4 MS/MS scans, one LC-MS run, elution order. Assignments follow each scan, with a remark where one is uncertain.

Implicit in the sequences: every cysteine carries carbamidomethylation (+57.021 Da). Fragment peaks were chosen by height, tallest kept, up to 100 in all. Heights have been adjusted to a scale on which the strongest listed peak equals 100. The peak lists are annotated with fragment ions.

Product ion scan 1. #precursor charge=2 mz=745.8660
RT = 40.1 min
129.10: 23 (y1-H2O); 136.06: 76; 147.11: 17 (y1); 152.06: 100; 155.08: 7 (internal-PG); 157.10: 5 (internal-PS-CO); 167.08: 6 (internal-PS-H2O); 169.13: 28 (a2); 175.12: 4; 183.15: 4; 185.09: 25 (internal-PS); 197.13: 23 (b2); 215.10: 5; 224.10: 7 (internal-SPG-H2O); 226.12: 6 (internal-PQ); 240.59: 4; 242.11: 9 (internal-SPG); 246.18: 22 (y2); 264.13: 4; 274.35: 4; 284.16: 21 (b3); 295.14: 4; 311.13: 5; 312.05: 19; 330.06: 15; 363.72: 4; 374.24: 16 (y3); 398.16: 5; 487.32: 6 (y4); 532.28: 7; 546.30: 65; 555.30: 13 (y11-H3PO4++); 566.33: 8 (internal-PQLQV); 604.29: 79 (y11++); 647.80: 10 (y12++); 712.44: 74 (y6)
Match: VPSPGSSS[Phospho]PQLQVK [55%] / VPSPGS[Phospho]SSPQLQVK [25%] / VPSPGSS[Phospho]SPQLQVK [20%]
The site of the modification is ambiguous.

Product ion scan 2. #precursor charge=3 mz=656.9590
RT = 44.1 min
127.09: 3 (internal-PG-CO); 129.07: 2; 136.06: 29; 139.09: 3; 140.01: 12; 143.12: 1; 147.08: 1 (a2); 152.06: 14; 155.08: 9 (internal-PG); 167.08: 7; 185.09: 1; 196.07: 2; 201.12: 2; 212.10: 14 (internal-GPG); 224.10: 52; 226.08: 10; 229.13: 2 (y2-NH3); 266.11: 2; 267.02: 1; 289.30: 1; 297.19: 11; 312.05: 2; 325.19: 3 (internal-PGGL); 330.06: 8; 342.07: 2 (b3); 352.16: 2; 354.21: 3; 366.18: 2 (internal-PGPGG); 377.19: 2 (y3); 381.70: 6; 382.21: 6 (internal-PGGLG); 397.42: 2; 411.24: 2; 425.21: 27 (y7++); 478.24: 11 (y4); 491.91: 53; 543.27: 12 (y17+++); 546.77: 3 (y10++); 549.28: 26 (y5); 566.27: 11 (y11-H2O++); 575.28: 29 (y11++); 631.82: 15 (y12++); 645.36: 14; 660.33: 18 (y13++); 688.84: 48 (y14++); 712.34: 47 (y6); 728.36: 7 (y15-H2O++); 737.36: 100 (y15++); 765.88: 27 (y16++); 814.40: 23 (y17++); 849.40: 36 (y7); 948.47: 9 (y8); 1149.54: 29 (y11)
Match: SSS[Phospho]PGPGGLGGSVHYATMAR [45%] / SS[Phospho]SPGPGGLGGSVHYATMAR [25%] / S[Phospho]SSPGPGGLGGSVHYATMAR [25%]
The site of the modification is ambiguous.

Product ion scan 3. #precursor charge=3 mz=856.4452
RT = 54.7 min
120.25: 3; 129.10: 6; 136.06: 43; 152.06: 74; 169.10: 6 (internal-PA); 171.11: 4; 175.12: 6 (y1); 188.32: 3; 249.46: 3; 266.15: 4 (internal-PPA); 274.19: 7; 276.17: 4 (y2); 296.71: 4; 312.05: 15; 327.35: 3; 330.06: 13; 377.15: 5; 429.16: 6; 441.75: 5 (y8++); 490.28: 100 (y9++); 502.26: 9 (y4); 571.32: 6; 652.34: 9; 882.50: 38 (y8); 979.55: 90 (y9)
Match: LS[Phospho]PSLNSRPSPISATPPALVPETR [25%] / LSPSLNSRPS[Phospho]PISATPPALVPETR [15%] / LSPS[Phospho]LNSRPSPISATPPALVPETR [5%]
The site of the modification is ambiguous.

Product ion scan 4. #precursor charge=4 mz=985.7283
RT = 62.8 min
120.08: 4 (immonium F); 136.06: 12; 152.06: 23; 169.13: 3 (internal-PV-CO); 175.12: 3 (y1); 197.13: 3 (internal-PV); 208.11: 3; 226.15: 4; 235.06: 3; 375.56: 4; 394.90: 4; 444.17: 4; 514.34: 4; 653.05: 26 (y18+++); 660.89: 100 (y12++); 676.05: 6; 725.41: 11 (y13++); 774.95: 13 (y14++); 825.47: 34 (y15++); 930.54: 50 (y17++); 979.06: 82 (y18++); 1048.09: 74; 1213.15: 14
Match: GPLS[Phospho]QN[Deamidated]GSFGPSPVSGGECSPPLTVEPPVRPLSATLNR [50%]

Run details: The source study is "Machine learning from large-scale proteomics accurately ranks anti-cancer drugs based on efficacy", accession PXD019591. Source organism: Homo sapiens. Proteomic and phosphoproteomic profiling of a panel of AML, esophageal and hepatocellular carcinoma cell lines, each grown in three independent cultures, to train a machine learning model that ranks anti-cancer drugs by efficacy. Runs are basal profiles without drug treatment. Experimental condition: material: cancer cell line. Digestion: trypsin. Measurements were performed with Q Exactive Plus as the instrument.